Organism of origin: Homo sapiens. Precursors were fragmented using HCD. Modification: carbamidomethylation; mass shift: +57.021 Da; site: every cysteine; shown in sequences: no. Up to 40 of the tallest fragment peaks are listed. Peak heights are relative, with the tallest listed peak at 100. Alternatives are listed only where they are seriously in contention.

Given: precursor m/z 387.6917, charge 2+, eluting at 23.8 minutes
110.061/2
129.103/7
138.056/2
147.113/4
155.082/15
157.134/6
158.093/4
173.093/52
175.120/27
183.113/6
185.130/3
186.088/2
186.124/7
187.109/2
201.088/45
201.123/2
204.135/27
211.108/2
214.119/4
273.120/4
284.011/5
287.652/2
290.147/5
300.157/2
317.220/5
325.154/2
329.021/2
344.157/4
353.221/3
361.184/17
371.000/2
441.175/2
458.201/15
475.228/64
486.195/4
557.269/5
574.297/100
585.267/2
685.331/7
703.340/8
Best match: AEVNADR - near certain
Elemental formula: C30H51N11O13; Calculated mass: 773.3668 Da; Error: +2.7 ppm; Intensity explained: 78%
Assignments:
574.297 → y5
475.228 → y4
173.093 → a2
201.088 → b2
175.120 → y1
361.184 → y3
458.201 → y4-NH3
703.340 → y6
685.331 → y6-H2O
186.124 → int. VN-CO
557.269 → y5-NH3
290.147 → y2
344.157 → y3-NH3
273.120 → y2-NH3
158.093 → y1-NH3
214.119 → int. VN
186.088 → int. NA
287.652 → y5(2+)
300.157 → b3